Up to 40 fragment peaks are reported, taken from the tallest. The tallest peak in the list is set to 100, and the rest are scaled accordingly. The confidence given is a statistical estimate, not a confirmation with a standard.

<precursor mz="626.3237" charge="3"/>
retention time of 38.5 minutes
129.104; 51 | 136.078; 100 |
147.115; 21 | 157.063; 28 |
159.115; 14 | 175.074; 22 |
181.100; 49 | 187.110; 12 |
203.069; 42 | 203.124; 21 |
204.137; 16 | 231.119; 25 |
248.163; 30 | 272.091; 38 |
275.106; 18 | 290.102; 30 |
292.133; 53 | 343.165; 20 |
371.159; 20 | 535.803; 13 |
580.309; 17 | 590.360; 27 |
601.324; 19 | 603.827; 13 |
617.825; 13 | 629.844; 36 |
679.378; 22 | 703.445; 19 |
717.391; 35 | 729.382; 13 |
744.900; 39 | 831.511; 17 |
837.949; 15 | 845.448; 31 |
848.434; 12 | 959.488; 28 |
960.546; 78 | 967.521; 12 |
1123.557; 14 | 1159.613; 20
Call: SDSVMVVTVNPEKNETK (confident)
Mods: none | Monoisotopic mass: 1875.9248 Da | Intensity explained: 42% | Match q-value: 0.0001 | From protein: Polyisoprenyl-teichoic acid--peptidoglycan teichoic acid transferase TagU (tagU, A0AAW8R9A5) | Location: 82-98 | Taxon: Carnobacterium divergens
Identified fragments: y1-18 (129.104); y1 (147.115); a2 (175.074); b2 (203.069); y2 (248.163); b3-18 (272.091); b3 (290.102); b4-18 (371.159); y10^2 (580.309); y11^2 (629.844); y12^2 (679.378); y13^2 (744.900); y15^2 (837.949); y7 (845.448); y8 (959.488); y10 (1159.613)

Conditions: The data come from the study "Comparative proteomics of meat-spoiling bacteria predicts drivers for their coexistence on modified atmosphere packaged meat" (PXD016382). The sample: material: bacterial cells; medium: meat simulation medium; time: exponential growth phase. Digestion of the proteins employed trypsin. Recorded with HCD fragmentation (instrument: Q Exactive HF-X).